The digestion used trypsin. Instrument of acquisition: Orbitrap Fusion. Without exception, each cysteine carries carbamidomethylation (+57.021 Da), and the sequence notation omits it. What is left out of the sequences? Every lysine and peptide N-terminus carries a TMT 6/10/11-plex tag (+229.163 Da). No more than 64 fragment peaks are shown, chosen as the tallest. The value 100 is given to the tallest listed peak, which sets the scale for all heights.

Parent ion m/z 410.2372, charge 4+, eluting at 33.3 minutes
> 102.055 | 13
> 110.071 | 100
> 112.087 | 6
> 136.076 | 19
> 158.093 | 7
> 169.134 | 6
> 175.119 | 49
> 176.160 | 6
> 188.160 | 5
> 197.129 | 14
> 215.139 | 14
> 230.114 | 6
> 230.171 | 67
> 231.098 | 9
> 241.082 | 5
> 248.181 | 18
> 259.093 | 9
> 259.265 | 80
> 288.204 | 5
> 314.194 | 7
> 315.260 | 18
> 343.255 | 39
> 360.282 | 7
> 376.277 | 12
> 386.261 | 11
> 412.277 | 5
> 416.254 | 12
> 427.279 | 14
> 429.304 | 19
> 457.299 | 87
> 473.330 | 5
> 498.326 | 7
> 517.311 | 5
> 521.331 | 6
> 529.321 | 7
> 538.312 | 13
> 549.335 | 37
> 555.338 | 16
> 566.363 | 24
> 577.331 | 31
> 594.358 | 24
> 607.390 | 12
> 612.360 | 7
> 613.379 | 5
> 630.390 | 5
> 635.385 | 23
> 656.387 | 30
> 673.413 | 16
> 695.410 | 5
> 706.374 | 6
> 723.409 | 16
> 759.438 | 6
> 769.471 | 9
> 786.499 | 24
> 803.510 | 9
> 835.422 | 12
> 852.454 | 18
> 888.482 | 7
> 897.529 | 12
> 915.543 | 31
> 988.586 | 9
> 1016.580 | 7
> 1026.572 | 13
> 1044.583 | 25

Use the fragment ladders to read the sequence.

In neutral form, the 4+ precursor at m/z 410.2372 has a mass of 1636.920 Da.

y fragments, read from the C-terminus, starting with one water and one proton (19.018):
y1 175.119: +156.101 = R
y? 673.413: +498.294 = a gap of unknown composition
y? 786.499: +113.086 = L/I
y? 915.543: +129.044 = E
y? 1044.583: +129.040 = E
Delta mass, final y ion to intact peptide (MH+): 593.34 = a gap of unknown composition

Take a proton (1.007) as the start and read the b series from the N-terminus:
b1 343.255: +342.248 = L/I with the terminal +229.16
b2 457.299: +114.044 = N
b3 594.358: +137.059 = H
b4 723.409: +129.051 = E
b5 852.454: +129.045 = E

Reading, N- to C-terminus: LNHEEL[498.294]R (unresolved stretches are given as masses). Mass does not tell L from I, so L stands for either.

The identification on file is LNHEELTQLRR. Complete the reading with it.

TQLR weighs 498.291, for the gap of 498.294.
The peptide's calculated mass is 1636.921 Da.

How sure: 99%
Ion assignments:
110.071,immonium H
457.299,b2
230.171,tag ion
175.119,y1
343.255,b1
577.331,b3-17
915.543,y7
656.387,y5-17
1044.583,y8
594.358,b3
786.499,y6
566.363,a3
429.304,a2
315.260,a1
852.454,b5
555.338,y4-17
673.413,y5
723.409,b4
215.139,LT internal
427.279,y3-17
197.129,LT-18 internal
1026.572,y8-18
102.055,immonium E
835.422,b5-17
897.529,y7-18
769.471,y6-17
231.098,EE-28 internal
259.093,EE internal
314.194,y2-17
158.093,y1-17
230.114,TQ internal
112.087,immonium R-17
706.374,b4-17
695.410,a4
241.082,EE-18 internal